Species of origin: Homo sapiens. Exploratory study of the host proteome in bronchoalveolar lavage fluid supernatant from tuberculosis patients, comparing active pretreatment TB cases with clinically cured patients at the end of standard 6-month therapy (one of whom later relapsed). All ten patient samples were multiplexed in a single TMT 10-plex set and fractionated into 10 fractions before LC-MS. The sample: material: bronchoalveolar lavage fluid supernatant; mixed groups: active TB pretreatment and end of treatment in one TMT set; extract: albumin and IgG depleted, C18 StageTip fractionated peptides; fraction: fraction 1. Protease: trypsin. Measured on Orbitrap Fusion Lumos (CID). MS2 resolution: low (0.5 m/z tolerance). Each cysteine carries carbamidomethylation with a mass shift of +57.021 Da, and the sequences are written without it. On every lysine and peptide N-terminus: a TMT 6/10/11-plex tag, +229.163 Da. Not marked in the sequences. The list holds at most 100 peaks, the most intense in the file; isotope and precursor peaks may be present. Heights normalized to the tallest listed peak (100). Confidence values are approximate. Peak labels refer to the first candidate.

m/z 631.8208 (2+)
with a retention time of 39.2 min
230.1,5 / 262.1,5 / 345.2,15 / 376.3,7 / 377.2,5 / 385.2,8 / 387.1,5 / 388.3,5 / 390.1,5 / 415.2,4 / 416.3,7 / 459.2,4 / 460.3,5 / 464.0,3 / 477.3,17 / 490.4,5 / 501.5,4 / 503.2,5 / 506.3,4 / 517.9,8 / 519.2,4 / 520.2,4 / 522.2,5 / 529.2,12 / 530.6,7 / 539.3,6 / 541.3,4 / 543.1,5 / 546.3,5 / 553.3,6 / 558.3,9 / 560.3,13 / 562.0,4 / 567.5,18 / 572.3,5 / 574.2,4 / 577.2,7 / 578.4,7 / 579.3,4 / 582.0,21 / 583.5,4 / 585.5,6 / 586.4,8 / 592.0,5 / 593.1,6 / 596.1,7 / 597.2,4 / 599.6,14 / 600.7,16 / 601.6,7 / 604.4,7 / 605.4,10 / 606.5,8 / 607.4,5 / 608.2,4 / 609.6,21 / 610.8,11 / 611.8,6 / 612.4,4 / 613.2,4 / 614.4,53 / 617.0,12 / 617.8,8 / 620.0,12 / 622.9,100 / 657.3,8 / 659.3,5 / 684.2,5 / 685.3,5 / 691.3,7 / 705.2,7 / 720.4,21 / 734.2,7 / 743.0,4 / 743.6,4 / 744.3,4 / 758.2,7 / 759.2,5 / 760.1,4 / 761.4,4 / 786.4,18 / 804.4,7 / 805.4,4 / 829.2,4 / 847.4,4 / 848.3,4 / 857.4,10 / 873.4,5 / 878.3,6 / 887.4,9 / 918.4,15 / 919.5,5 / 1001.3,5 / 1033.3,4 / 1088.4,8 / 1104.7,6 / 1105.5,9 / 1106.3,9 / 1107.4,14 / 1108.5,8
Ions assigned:
  345.2 b1+
  388.3 a2+
  477.3 y4+
  529.2 b3+
  622.9 parent-H2O++
  657.3 b4+
  734.2 y6+
  786.4 b5+
  847.4 y7+
  857.4 b6+
  918.4 y8+
  919.5 y8+ isotope
  1088.4 b8+
Peptide call: DAIQEACAR - secure
Mass error: -1.4 ppm
Intensity explained: 26%
Bond coverage: 7 of 8
Residues the ladder does not order: C7-A8